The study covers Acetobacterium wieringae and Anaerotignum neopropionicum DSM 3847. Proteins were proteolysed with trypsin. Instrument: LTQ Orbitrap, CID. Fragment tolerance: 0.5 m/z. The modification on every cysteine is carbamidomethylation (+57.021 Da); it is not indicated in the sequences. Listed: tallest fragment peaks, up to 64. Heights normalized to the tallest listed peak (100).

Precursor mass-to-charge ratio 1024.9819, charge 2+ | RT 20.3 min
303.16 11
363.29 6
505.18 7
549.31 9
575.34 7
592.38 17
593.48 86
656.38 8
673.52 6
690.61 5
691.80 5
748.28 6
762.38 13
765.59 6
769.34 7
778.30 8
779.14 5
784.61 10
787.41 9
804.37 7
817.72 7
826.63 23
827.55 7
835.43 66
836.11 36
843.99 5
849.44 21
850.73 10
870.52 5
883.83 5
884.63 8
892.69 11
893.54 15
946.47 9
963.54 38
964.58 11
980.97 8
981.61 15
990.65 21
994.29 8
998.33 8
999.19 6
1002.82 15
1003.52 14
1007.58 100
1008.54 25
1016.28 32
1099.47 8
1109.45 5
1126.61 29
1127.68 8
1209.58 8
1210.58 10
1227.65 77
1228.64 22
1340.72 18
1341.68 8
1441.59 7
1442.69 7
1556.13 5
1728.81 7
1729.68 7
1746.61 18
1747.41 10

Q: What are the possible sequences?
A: TYDNGGTITYNSGLSSDRK
P(correct): 99%

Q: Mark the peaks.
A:
1227.65: y11
835.43: y16 2+
963.54: y9
1016.28: precursor-H2O 2+
1126.61: y10
826.63: y16-H2O 2+
1228.64: y11 13C
849.44: y8
1340.72: y12
592.38: y5
762.38: y7
964.58: y9 13C
303.16: y2
1210.58: y11-NH3
946.47: y9-NH3
1341.68: y12 13C
1209.58: y11-H2O
778.30: y15 2+
1127.68: y10 13C
575.34: y5-NH3
804.37: b8-H2O
505.18: y4
1728.81: b17-H2O